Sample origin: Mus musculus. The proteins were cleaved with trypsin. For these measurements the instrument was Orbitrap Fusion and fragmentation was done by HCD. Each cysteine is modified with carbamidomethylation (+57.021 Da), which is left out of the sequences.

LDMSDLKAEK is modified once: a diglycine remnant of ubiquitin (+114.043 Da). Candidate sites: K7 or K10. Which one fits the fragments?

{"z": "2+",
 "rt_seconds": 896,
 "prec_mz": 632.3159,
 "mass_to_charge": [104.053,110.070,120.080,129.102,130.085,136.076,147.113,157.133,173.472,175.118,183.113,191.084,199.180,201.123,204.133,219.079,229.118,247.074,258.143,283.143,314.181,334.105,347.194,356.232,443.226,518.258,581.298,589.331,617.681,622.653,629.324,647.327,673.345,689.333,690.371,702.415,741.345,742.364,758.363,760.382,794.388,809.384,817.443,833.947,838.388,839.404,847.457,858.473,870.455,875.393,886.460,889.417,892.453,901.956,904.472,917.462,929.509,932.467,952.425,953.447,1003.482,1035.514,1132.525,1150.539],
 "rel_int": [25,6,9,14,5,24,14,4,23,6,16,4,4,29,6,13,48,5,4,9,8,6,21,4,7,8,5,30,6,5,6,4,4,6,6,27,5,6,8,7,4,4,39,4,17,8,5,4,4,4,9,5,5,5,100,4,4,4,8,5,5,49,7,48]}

There is a fit between y1 at 147.113 and y3 at 347.194 and K7, and none between y1 at 147.113 and y3 at 347.194 and K10. Site assignment: K7 (LDMSDLK(gg)AEK).

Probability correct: 99%
Fragment ions: 147.113 [y1]; 347.194 [y3]; 589.331 [y4]; 702.415 [y5]; 817.443 [y6]; 904.472 [y7]; 1035.514 [y8]; 518.258 [y8++]; 1150.539 [y9]; 229.118 [b2]; 129.102 [y1-H2O]; 130.085 [y1-NH3]; 258.143 [y2-H2O]; 886.460 [y7-H2O]; 1132.525 [y9-H2O]; 201.123 [a2]; 191.084 [internal MS-CO]; 219.079 [internal MS]; 247.074 [internal DM]; 314.181 [internal K(gg)A]; 334.105 [internal DMS]; 356.232 [internal LK(gg)]; 443.226 [internal K(gg)AE]; 104.053 [M immonium]